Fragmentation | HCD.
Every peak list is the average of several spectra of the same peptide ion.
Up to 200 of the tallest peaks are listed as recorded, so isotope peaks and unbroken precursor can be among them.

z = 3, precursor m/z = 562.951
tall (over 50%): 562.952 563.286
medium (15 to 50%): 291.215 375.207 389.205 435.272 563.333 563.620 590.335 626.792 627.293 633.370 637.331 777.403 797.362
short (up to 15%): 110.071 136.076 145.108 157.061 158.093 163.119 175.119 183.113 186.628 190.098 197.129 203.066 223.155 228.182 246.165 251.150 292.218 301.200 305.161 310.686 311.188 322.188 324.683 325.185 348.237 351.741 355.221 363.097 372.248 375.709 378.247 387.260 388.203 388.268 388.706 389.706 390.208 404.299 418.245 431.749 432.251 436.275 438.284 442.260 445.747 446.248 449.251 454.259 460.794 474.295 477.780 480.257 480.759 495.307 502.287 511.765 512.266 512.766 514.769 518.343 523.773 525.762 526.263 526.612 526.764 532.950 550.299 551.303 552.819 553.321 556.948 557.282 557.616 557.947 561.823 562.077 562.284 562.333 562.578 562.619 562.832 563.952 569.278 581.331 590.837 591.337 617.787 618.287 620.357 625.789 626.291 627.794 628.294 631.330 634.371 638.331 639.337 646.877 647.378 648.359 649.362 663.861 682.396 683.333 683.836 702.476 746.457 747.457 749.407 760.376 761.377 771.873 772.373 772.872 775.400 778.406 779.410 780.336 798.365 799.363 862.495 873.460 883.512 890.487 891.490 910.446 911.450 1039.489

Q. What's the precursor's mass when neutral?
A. Computed: 1685.831 Da. Method: (m/z − 1.00728) × 3.

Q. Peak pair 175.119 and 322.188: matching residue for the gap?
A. It works out to 147.069, which fits phenylalanine (F) (residue mass 147.068).

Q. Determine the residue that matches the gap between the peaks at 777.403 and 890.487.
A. gap=113.084; residue=leucine or isoleucine (L/I); residue mass=113.084

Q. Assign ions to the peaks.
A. 175.119: y1, 322.188: y2, 435.272: y3, 550.299: y4, 637.331: y5, 797.362: y6, 910.446: y7, 1039.489: y8, 372.248: b2, 186.628: b2++, 648.359: b4, 324.683: b4++, 777.403: b5, 389.205: b5++, 890.487: b6, 445.747: b6++, 525.762: b7++, 569.278: b8++, 626.792: b9++, 683.333: b10++, 158.093: y1-NH3, 305.161: y2-NH3, 418.245: y3-NH3, 780.336: y6-NH3, 355.221: b2-NH3, 502.287: b3-NH3, 631.330: b4-NH3, 760.376: b5-NH3, 873.460: b6-NH3, 617.787: b9-H2O++, 620.357: a4, 749.407: a5, 862.495: a6, 556.948: precursor-H2O+++, 562.952: precursor+++, 203.066: int. SD, 363.097: int. C[Carbamidomethyl]SD, 145.108: cleaved tag, 325.185: b4++ isotope, 389.706: b5++ isotope, 390.208: b5++ 2nd isotope, 436.275: y3 isotope, 446.248: b6++ isotope, 526.263: b7++ isotope, 526.764: b7++ 2nd isotope, 551.303: y4 isotope, 557.282: precursor-H2O+++ isotope, 557.616: precursor-H2O+++ 2nd isotope, 557.947: precursor-H2O+++ 3rd isotope, 563.286: precursor+++ isotope, 563.620: precursor+++ 2nd isotope, 563.952: precursor+++ 3rd isotope, 618.287: b9-H2O++ isotope, 627.293: b9++ isotope, 627.794: b9++ 2nd isotope, 628.294: b9++ 3rd isotope, 638.331: y5 isotope, 639.337: y5 2nd isotope, 649.362: b4 isotope, 683.836: b10++ isotope, 761.377: b5-NH3 isotope, 778.406: b5 isotope, 779.410: b5 2nd isotope, 798.365: y6 isotope, 799.363: y6 2nd isotope, 891.490: b6 isotope, 911.450: y7 isotope

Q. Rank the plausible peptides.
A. [iTRAQ4plex]-ARFEELC[Carbamidomethyl]SDLFR
Estimated probability: 0.99

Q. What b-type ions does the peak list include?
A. b2, b4, b5, b6, b7, b8, b9 and b10.

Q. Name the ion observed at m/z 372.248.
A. For m/z 372.248, the assignment is b2: the first 2 residues (AR), charge 1+.